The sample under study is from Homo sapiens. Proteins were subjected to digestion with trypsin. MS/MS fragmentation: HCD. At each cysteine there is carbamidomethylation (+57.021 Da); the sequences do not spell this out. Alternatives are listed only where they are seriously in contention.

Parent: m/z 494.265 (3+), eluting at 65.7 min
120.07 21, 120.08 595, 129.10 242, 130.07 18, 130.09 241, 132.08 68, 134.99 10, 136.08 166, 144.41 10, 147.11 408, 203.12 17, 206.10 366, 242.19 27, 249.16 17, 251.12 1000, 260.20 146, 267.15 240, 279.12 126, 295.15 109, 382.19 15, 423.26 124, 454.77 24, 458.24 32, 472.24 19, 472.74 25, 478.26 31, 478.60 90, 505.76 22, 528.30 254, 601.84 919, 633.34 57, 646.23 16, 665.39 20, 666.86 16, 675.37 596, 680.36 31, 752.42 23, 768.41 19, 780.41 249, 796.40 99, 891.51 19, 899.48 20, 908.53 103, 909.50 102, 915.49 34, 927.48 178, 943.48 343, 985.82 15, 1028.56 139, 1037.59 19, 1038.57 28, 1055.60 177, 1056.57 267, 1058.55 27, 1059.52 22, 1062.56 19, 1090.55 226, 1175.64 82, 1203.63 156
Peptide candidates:
* MFFFSRLEYLK (0.99)
Monoisotopic mass: 1479.7584 Da
Cleavages seen: 8 of 10
Taxon: Homo sapiens
Order not shown by the fragments: S5-R6, L7-E8
Interpreted peaks: y1 +K 147.11, y2 +L 260.20, y3 +Y 423.26, y5 +LE 665.39, y7 +SR 908.53, y7 2+ 454.77, y8 +F 1055.60, y8 2+ 528.30, y9 2+ +F 601.84, y10 2+ +F 675.37, b2 +MF 279.12, y1-H2O 129.10, y1-NH3 130.09, y2-H2O 242.19, y8-H2O 1037.59, y8-NH3 1038.57, y10-NH3 2+ 666.86, a2 251.12, FF-CO internal 267.15, FF internal 295.15, F immonium 120.08, Y immonium 136.08